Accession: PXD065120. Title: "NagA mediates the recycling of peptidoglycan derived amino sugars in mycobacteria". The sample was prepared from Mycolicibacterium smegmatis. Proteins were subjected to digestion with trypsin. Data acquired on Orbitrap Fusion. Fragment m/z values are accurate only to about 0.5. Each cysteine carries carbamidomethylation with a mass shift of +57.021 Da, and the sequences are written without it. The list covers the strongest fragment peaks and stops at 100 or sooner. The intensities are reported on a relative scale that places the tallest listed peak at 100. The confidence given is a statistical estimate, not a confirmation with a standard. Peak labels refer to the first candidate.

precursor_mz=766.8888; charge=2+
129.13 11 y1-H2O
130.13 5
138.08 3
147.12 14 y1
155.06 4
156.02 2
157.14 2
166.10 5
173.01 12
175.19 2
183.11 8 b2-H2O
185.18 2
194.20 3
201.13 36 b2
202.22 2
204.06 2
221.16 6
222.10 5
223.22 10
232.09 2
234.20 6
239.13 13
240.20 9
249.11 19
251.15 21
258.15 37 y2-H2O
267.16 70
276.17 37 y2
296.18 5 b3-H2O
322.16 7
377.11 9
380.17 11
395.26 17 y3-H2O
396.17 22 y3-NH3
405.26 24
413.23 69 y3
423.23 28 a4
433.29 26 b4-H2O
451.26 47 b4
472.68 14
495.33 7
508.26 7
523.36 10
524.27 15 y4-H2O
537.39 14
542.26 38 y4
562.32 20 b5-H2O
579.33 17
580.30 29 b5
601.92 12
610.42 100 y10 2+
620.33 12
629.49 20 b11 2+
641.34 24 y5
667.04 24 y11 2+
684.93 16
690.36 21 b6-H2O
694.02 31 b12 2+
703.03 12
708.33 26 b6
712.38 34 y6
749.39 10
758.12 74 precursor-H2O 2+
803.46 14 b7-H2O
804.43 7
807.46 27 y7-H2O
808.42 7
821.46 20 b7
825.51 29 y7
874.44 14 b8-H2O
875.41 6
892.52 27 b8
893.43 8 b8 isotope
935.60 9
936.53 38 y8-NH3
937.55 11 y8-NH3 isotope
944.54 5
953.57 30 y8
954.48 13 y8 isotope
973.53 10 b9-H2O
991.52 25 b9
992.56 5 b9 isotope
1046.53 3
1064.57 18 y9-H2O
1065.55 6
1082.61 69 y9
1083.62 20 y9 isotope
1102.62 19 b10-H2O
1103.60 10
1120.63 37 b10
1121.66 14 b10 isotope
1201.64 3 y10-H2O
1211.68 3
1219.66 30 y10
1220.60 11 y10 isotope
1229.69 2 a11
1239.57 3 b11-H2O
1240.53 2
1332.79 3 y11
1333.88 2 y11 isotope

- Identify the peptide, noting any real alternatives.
  1) EALHEQLAVEHEK	almost certain, 99%

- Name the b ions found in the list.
  b2, b4, b5, b6, b7, b8, b9, b10, b11 and b12.

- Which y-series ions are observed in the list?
  y1, y2, y3, y4, y5, y6, y7, y8, y9, y10 and y11.